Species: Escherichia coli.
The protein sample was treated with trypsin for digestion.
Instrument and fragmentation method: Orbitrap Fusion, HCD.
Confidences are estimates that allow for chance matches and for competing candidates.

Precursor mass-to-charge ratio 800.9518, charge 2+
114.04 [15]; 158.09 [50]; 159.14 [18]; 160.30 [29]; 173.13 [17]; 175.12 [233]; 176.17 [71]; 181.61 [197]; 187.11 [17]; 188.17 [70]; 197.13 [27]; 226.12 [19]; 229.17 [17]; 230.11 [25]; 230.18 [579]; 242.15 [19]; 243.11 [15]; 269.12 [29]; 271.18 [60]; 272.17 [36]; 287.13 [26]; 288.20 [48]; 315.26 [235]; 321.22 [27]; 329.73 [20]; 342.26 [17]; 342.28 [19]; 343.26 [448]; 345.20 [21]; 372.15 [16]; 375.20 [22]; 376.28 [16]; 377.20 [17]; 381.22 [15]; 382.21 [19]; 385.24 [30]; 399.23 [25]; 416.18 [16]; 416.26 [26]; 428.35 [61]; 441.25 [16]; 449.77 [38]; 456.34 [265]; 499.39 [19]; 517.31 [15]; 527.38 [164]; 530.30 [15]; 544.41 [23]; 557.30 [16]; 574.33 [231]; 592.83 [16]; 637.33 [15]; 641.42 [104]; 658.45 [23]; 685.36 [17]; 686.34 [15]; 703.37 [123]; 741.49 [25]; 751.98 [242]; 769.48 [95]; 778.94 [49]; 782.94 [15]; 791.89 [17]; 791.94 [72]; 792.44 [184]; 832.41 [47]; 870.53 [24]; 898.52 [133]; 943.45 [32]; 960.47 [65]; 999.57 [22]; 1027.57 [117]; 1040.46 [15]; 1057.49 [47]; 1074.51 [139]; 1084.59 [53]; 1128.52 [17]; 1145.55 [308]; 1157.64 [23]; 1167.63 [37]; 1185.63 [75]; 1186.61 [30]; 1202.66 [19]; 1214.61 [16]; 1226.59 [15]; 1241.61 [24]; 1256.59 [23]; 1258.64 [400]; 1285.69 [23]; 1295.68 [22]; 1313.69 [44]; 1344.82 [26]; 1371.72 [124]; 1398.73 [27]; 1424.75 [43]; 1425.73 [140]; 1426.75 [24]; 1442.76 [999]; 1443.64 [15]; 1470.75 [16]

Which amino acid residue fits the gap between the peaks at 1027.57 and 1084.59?
With a residue mass of 57.02, glycine (G) matches the gap of 57.02.

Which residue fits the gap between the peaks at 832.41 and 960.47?
Here the gap is 128.06, a match for glutamine (Q) with its residue mass of 128.06.

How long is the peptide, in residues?
It contains 12 residues.

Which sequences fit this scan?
{"[+229.1629]-LLANQEEGTQIR": 0.99}

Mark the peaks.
{"y1-17": 158.09, "y1": 175.12, "internal TQ": 230.11, "internal QI": 242.15, "internal NQ": 243.11, "internal GTQ-18": 269.12, "y2-17": 271.18, "internal GTQ": 287.13, "y2": 288.20, "b1": 343.26, "internal NQE": 372.15, "y3-17": 399.23, "internal EGTQ": 416.18, "y3": 416.26, "a2": 428.35, "b2": 456.34, "a3": 499.39, "y4": 517.31, "b3": 527.38, "y5-17": 557.30, "y5": 574.33, "b4": 641.42, "y6-18": 685.36, "y6-17": 686.34, "y6": 703.37, "a5": 741.49, "b5": 769.48, "p-18^2": 791.94, "p-17^2": 792.44, "y7": 832.41, "a6": 870.53, "b6": 898.52, "y8-17": 943.45, "y8": 960.47, "a7": 999.57, "b7": 1027.57, "y9-17": 1057.49, "y9": 1074.51, "b8": 1084.59, "y10-17": 1128.52, "y10": 1145.55, "a9": 1157.64, "b9-18": 1167.63, "b9": 1185.63, "y11-17": 1241.61, "y11": 1258.64, "a10": 1285.69, "b10-18": 1295.68, "b10": 1313.69, "b11": 1426.75}

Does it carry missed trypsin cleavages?
The peptide contains none.

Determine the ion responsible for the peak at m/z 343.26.
Peak at m/z 343.26, assigned b1: the first residue (L), charge 1+.